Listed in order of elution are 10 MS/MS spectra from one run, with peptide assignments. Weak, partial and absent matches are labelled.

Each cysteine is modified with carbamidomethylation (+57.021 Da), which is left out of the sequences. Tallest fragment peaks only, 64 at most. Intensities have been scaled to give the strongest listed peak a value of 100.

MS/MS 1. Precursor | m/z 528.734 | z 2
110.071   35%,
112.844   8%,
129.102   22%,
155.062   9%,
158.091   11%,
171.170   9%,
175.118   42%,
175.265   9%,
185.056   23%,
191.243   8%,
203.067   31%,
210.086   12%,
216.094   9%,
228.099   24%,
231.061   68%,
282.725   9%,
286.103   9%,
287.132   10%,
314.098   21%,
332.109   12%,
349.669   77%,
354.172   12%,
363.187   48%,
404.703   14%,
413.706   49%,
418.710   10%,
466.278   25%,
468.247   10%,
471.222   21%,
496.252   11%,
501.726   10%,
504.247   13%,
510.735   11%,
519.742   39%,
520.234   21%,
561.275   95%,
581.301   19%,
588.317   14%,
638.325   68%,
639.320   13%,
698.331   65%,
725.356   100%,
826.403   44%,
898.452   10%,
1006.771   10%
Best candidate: DDTSGDYKR
Posterior probability: 0.99
Peak identities: 725.356 [y6]; 638.325 [y5]; 231.061 [b2]; 413.706 [y7++]; 363.187 [y6++]; 826.403 [y7]; 175.118 [y1]; 203.067 [a2]; 466.278 [y3]; 471.222 [y8++]; 314.098 [b3-H2O]; 581.301 [y4]; 404.703 [y7-H2O++]; 354.172 [y6-H2O++]; 332.109 [b3]; 158.091 [y1-NH3]

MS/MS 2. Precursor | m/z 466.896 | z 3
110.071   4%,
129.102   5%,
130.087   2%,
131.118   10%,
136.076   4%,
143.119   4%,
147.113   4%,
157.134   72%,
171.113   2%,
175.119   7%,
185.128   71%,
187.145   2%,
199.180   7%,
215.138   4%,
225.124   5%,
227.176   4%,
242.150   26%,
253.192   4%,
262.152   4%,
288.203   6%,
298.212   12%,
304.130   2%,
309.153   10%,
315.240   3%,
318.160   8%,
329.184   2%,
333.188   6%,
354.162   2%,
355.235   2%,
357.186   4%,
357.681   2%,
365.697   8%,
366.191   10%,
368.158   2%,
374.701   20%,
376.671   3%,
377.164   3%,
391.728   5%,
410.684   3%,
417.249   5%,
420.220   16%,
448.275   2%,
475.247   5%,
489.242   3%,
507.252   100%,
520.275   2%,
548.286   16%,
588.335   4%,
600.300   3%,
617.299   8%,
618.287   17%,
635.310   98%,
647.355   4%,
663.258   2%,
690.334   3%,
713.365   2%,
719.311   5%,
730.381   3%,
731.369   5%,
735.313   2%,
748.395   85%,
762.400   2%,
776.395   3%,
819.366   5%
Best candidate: KNHENEVMELR
Posterior probability: 0.90
Peak identities: 548.286 [y4]; 175.119 [y1]; 288.203 [y2]; 417.249 [y3]; 110.071 [immonium H]; 647.355 [y5]; 376.671 [b6++]; 776.395 [y6]; 368.158 [b6-NH3++]; 735.313 [b6-NH3]

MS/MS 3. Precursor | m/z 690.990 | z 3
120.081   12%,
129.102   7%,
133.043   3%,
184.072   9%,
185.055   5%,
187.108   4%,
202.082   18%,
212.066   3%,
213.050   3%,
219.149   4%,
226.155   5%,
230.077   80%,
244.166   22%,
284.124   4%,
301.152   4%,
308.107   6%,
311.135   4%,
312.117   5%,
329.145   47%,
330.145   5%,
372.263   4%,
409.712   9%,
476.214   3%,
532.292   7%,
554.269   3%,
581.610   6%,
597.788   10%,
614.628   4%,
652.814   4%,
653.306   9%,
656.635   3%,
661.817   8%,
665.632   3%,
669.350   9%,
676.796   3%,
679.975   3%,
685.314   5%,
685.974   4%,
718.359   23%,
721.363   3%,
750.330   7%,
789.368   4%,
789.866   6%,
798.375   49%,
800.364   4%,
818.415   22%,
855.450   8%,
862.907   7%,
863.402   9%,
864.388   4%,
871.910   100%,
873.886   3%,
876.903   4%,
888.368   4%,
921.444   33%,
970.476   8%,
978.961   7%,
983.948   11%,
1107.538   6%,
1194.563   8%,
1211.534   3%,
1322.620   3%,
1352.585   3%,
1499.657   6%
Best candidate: NDVFCLQSHDSVHCKPK
Posterior probability: 0.99
Peak identities: 871.910 [y14++]; 230.077 [b2]; 798.375 [y13++]; 329.145 [b3]; 921.444 [y15++]; 718.359 [y12++]; 244.166 [y2]; 202.082 [a2]; 120.081 [immonium F]; 597.788 [y10++]; 863.402 [y14-NH3++]; 653.306 [y11-NH3++]; 669.350 [y5]; 1194.563 [y10]; 855.450 [y7]; 970.476 [y8]; 661.817 [y11++]; 978.961 [y16++]; 862.907 [y14-H2O++]; 532.292 [y4]; 129.102 [y1-H2O]; 789.866 [y13-NH3++]; 581.610 [y14+++]; 308.107 [FC internal]; 1107.538 [y9]; 685.314 [precursor-NH3+++]; 226.155 [y2-H2O]; 312.117 [b3-NH3]; 652.814 [y11-H2O++]; 301.152 [a3]; 789.368 [y13-H2O++]; 614.628 [y15+++]; 187.108 [SV internal]; 372.263 [y3]; 311.135 [b3-H2O]; 212.066 [b2-H2O]; 213.050 [b2-NH3]; 476.214 [b4]; 554.269 [y9++]; 1322.620 [y11]; 133.043 [immonium C(cam)]

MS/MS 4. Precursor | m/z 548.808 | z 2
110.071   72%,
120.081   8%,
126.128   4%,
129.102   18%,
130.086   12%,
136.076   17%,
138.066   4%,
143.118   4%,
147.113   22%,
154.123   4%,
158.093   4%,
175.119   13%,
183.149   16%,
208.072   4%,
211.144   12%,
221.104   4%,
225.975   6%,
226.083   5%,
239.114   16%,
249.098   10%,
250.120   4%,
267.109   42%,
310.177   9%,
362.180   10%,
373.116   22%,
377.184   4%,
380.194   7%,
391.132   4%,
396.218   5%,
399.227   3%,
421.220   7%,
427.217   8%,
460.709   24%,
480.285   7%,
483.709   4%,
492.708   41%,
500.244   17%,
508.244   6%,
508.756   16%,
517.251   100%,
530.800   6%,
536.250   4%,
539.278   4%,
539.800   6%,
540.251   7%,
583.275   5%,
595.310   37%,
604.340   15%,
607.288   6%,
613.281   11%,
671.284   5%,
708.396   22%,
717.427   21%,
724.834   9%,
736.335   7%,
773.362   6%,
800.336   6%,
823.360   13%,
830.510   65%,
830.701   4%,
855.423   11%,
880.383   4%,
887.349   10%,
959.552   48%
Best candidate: HELITQLSR
Posterior probability: 0.99
Peak identities: 110.071 [immonium H]; 830.510 [y7]; 959.552 [y8]; 267.109 [b2]; 717.427 [y6]; 239.114 [a2]; 604.340 [y5]; 175.119 [y1]; 249.098 [b2-H2O]; 362.180 [b3-H2O]; 480.285 [y8++]; 380.194 [b3]; 539.800 [precursor-H2O++]; 158.093 [y1-NH3]

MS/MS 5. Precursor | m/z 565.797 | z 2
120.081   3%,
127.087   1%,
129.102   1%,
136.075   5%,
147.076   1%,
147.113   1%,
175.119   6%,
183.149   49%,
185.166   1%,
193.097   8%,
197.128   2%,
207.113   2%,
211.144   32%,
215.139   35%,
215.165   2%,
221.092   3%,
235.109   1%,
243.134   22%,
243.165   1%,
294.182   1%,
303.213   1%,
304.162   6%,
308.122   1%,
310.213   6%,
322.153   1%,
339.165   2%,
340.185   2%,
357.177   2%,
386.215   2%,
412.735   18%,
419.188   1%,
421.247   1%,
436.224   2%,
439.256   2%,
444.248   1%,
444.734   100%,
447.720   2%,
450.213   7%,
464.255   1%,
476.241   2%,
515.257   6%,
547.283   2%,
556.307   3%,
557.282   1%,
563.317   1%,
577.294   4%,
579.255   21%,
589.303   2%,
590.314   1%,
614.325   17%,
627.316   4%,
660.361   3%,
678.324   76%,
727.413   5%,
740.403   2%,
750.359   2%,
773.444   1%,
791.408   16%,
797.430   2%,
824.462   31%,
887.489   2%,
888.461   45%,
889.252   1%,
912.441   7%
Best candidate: LEPIVEQM(ox)R
Posterior probability: 0.99
Peak identities: 444.734 [y7++]; 678.324 [y5]; 183.149 [PI-CO internal]; 888.461 [y7]; 215.139 [a2]; 211.144 [PI internal]; 824.462 [y7-CH4SO]; 243.134 [b2]; 579.255 [y4]; 412.735 [y7-CH4SO++]; 614.325 [y5-CH4SO]; 791.408 [y6]; 450.213 [y3]; 515.257 [y4-CH4SO]; 175.119 [y1]; 310.213 [PIV internal]; 727.413 [y6-CH4SO]; 340.185 [b3]; 357.177 [VEQ internal]; 386.215 [y3-CH4SO]; 339.165 [VEQ-H2O internal]; 439.256 [EPIV internal]; 436.224 [y7-NH3++]; 322.153 [y2]; 557.282 [precursor-NH3++]

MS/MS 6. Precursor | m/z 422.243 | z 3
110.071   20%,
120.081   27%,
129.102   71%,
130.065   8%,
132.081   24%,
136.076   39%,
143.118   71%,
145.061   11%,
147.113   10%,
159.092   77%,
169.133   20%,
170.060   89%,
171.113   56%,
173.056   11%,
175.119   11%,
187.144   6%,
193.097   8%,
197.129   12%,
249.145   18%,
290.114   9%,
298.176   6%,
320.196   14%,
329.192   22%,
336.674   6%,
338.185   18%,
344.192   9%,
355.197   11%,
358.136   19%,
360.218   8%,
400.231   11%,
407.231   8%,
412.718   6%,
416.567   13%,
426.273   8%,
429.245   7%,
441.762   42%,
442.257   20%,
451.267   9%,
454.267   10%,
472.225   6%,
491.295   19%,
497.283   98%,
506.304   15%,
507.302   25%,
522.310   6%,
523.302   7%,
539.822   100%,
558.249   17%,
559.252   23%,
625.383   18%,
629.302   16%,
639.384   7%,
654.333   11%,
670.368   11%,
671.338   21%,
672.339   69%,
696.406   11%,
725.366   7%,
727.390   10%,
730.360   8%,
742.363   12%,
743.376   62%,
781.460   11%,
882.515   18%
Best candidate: WPVTGVKPAPGR
Posterior probability: 0.99
Peak identities: 539.822 [y11++]; 497.283 [y5]; 159.092 [immonium W]; 441.762 [y9++]; 329.192 [y3]; 491.295 [y10++]; 249.145 [y5++]; 882.515 [y9]; 625.383 [y6]; 416.567 [precursor-NH3+++]; 781.460 [y8]; 175.119 [y1]; 355.197 [PVTG internal]; 400.231 [y4]; 454.267 [PVTGV internal]; 360.218 [y11+++]; 298.176 [PVT internal]

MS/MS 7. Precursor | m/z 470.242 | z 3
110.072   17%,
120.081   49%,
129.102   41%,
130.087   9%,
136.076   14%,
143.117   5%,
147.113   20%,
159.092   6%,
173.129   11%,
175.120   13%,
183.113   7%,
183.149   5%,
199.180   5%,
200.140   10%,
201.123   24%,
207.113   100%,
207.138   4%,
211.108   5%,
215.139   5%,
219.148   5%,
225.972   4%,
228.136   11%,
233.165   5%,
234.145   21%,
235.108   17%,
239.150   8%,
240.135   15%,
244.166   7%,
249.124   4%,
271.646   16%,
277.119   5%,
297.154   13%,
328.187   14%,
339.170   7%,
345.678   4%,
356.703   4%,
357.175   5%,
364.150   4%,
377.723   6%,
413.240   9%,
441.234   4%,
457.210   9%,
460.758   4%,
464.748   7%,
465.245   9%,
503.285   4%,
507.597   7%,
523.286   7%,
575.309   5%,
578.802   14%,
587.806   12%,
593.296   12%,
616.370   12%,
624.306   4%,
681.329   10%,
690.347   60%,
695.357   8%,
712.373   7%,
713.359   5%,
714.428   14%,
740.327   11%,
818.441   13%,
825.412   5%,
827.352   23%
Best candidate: SFEVQKPPFDSK
Posterior probability: 0.99
Peak identities: 207.113 [a2]; 690.347 [y6]; 120.081 [immonium F]; 129.102 [y1-H2O]; 234.145 [y2]; 147.113 [y1]; 235.108 [b2]; 578.802 [y10-H2O++]; 818.441 [y7]; 297.154 [y5++]; 587.806 [y10++]; 593.296 [y5]; 228.136 [VQ internal]; 200.140 [VQ-CO internal]; 130.087 [y1-NH3]; 465.245 [y8-NH3++]; 457.210 [PPFD internal]; 464.748 [y8-H2O++]; 523.286 [y9++]; 277.119 [FE internal]; 357.175 [EVQ internal]; 345.678 [y6++]; 441.234 [y11+++]; 249.124 [FE-CO internal]; 364.150 [b3]

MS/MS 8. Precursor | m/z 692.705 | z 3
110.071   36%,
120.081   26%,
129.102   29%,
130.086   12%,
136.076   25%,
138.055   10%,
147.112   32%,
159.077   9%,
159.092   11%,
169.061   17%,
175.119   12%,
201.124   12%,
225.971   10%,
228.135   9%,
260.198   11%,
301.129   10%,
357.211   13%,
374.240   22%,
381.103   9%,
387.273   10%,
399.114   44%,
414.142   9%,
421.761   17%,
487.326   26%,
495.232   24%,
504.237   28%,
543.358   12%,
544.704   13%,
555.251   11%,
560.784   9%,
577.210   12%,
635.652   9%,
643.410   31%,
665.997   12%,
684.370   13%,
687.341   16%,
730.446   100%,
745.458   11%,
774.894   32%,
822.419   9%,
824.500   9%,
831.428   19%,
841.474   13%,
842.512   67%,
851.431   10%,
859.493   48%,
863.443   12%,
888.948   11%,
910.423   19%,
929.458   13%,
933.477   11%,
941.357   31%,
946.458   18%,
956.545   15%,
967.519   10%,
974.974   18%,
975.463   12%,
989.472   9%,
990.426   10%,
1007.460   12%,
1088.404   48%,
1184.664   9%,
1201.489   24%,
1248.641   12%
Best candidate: QHHQTFLDLNPTTGVIVR
Posterior probability: 0.90
Peak identities: 842.512 [y8]; 110.071 [immonium H]; 504.237 [b8++]; 120.081 [immonium F]; 495.232 [b8-H2O++]; 421.761 [y8++]; 956.545 [y9]; 175.119 [y1]; 1007.460 [b8]; 543.358 [y5]; 745.458 [y7]; 990.426 [b8-NH3]; 387.273 [y3]; 824.500 [y8-H2O]; 560.784 [b9++]; 1184.664 [y11]; 989.472 [b8-H2O]

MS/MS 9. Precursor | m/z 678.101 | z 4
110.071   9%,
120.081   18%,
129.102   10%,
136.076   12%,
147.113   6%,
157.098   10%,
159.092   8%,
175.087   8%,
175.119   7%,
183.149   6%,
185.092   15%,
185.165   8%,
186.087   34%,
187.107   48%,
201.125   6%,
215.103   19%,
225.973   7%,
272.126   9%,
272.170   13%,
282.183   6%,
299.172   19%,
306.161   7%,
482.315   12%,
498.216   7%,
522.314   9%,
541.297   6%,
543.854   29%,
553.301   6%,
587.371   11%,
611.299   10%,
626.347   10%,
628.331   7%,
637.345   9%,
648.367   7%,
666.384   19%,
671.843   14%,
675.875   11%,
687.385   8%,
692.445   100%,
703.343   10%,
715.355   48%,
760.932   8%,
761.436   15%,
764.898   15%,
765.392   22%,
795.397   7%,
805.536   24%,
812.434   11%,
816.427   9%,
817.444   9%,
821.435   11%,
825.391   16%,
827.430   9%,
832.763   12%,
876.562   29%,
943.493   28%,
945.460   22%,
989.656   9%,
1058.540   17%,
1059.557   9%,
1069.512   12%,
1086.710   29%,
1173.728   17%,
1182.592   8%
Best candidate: MQAERPDTM(ox)LGIVSGALHVADVNLR
Posterior probability: 0.55
Also possible: M(ox)QAERPDTMLGIVSGALHVADVNLR (0.35)
Positional isomers that this scan does not fully resolve.
Peak identities (top candidate): 675.875 [y13++]; 626.347 [y12++]; 110.071 [immonium H]; 817.444 [y23+++]; 760.932 [y15++]; 687.385 [y6]; 175.119 [y1]

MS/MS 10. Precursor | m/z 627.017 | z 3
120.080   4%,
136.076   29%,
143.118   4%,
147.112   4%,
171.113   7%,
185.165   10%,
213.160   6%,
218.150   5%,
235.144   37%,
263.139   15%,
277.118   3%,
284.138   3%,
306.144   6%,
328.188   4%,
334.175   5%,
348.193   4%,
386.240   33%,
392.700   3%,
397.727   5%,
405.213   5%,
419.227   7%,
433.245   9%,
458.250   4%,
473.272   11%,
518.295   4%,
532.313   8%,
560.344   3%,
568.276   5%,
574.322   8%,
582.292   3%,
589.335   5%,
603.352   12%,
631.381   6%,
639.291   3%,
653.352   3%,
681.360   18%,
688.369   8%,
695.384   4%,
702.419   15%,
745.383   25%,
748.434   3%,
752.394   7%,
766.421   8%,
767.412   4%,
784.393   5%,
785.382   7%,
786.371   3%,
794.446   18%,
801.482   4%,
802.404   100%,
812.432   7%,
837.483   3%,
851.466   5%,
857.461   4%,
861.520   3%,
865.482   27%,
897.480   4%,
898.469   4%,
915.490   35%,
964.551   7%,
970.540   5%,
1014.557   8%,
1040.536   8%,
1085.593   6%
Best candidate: YVAAYLLAVLGGNTSPAAK
Posterior probability: 0.99
Peak identities: 802.404 [y9]; 235.144 [a2]; 915.490 [y10]; 386.240 [y4]; 136.076 [immonium Y]; 865.482 [b8]; 745.383 [y8]; 681.360 [b6]; 794.446 [b7]; 263.139 [b2]; 473.272 [y5]; 185.165 [VL-CO internal]; 1014.557 [y11]; 688.369 [y7]; 574.322 [y6]; 785.382 [y9-NH3]; 419.227 [AAYL internal]; 171.113 [VA internal]; 964.551 [b9]; 306.144 [AAY internal]; 1085.593 [y12]; 213.160 [VL internal]; 568.276 [b5]; 218.150 [y2]; 784.393 [y9-H2O]; 334.175 [b3]; 405.213 [b4]; 458.250 [y10++]; 898.469 [y10-NH3]; 143.118 [VA-CO internal]; 147.112 [y1]; 348.193 [AYL internal]; 897.480 [y10-H2O]; 392.700 [y9-H2O++]; 837.483 [a8]

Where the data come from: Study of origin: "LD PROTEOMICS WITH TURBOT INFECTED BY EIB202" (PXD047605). The sample under study is from Scophthalmus maximus. Conditions of this sample: material: liver lipid droplets; time: 48 hours post-injection; treatment: PBS injection (control). Proteolytic enzyme: trypsin. For these measurements the instrument was Q Exactive HF and fragmentation was done by HCD.